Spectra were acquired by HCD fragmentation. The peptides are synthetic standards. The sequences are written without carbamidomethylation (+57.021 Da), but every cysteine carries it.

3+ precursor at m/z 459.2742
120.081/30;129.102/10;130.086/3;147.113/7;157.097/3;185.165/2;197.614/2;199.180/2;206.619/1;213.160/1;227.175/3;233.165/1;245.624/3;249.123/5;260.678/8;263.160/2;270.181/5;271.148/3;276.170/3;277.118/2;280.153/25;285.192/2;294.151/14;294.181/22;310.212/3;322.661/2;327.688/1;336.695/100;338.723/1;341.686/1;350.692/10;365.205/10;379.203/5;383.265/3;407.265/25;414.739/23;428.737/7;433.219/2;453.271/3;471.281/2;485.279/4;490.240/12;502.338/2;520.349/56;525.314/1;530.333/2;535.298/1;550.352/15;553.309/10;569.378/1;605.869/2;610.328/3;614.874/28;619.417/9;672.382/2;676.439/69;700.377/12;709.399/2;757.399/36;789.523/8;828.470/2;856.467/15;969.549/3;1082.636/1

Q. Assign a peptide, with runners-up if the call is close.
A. {"FERGPLGVLLFK": 0.99}

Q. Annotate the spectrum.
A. y_6 (676.439); y_4 (520.349); b_7 (757.399); Imm-F (120.081); y_11²⁺ (614.874); y_3 (407.265); y_2 (294.181); b_8 (856.467); y_10²⁺ (550.352); b_5²⁺ (294.151); b_4 (490.240); b_6 (700.377); b_6²⁺ (350.692); y_1-H2O (129.102); y_5 (619.417); y_7 (789.523); y_4²⁺ (260.678); y_1 (147.113); b_8²⁺ (428.737); b_7²⁺ (379.203); LGV internal (270.181); a_2 (249.123); b_9²⁺ (485.279); y_5²⁺ (310.212); b_9 (969.549); LL internal (227.175); LGVL internal (383.265); GV internal (157.097); prec-H2O³⁺ (453.271); b_4²⁺ (245.624); y_1-NH3 (130.086); y_2-H2O (276.170); a_6 (672.382); b_2 (277.118); y_11-H2O²⁺ (605.869); b_3 (433.219); a_8 (828.470); LL-CO internal (199.180); VL-CO internal (185.165); y_4-H2O (502.338); VL internal (213.160); b_10 (1082.636); b_6-H2O²⁺ (341.686); y_6²⁺ (338.723)